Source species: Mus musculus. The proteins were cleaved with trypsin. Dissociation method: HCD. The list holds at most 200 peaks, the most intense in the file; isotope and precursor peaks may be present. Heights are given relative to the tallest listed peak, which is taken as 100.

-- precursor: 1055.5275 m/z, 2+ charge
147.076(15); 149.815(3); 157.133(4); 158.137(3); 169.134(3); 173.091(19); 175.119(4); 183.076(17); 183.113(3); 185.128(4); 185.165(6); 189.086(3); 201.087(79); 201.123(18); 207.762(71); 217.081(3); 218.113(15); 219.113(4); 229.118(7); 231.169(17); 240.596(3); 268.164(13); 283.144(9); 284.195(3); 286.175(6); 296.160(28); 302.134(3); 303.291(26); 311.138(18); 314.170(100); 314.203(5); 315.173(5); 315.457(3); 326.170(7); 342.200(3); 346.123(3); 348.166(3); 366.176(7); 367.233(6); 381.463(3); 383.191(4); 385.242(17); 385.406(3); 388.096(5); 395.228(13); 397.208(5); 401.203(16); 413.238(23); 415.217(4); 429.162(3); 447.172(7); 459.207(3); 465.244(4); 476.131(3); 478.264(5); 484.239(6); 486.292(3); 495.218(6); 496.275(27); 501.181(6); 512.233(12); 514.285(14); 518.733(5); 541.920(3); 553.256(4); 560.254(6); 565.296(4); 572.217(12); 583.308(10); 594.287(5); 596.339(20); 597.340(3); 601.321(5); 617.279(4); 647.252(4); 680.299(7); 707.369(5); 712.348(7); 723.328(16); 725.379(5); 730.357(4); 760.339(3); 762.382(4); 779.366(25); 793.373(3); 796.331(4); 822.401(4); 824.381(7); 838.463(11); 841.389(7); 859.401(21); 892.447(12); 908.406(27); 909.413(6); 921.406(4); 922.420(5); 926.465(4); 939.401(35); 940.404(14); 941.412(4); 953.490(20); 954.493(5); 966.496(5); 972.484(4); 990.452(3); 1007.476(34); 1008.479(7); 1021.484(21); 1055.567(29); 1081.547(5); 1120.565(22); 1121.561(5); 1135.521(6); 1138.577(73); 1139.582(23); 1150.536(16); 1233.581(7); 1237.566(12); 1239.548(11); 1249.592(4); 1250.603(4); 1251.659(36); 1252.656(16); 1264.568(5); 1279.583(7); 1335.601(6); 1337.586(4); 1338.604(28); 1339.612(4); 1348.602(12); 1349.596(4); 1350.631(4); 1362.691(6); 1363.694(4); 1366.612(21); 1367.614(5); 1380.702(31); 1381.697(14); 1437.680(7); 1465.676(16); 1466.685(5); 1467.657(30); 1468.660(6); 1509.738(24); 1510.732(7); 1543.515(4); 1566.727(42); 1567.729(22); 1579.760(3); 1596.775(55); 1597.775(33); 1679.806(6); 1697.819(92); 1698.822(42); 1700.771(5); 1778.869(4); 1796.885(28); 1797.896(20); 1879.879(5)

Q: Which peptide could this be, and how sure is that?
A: EAIVTSEELGQDLEHVEVL [secure, 99%]

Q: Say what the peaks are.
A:
- 231.169: y2 +VL
- 596.339: y5 +HVE
- 725.379: y6 +E
- 838.463: y7 +L
- 953.490: y8 +D
- 1081.547: y9 +Q
- 1138.577: y10 +G
- 1251.659: y11 +L
- 1380.702: y12 +E
- 1509.738: y13 +E
- 1596.775: y14 +S
- 1697.819: y15 +T
- 1796.885: y16 +V
- 201.087: b2 +EA
- 314.170: b3 +I
- 413.238: b4 +V
- 514.285: b5 +T
- 601.321: b6 +S
- 730.357: b7 +E
- 859.401: b8 +E
- 972.484: b9 +L
- 1879.879: b17
- 342.200: y3-H2O
- 707.369: y6-H2O
- 1120.565: y10-H2O
- 1362.691: y12-H2O
- 1679.806: y15-H2O
- 1778.869: y16-H2O
- 183.076: b2-H2O
- 296.160: b3-H2O
- 395.228: b4-H2O
- 496.275: b5-H2O
- 583.308: b6-H2O
- 712.348: b7-H2O
- 841.389: b8-H2O
- 173.091: a2
- 286.175: a3
- 385.242: a4
- 486.292: a5
- 157.133: internal AI-CO
- 183.113: internal VT-H2O
- 185.128: internal AI
- 189.086: internal TS
- 201.123: internal VT
- 217.081: internal SE
- 229.118: internal DL
- 284.195: internal AIV
- 346.123: internal SEE
- 348.166: internal EHV-H2O
- 366.176: internal EHV
- 447.172: internal TSEE
- 459.207: internal SEEL
- 465.244: internal HVEV
- 495.218: internal DLEH
- 315.173: b3 iso1
- 597.340: y5 iso1
- 954.493: y8 iso1
- 1121.561: y10-H2O iso1
- 1139.582: y10 iso1
- 1252.656: y11 iso1
- 1363.694: y12-H2O iso1
- 1381.697: y12 iso1
- 1510.732: y13 iso1
- 1597.775: y14 iso1
- 1698.822: y15 iso1
- 1797.896: y16 iso1

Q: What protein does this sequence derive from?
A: Spectrin alpha chain, non-erythrocytic 1 (Sptan1, P16546), residues 169 to 187.

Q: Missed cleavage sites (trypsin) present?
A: The peptide contains none.

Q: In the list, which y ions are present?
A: y2, y5, y6, y7, y8, y9, y10, y11, y12, y13, y14, y15 and y16.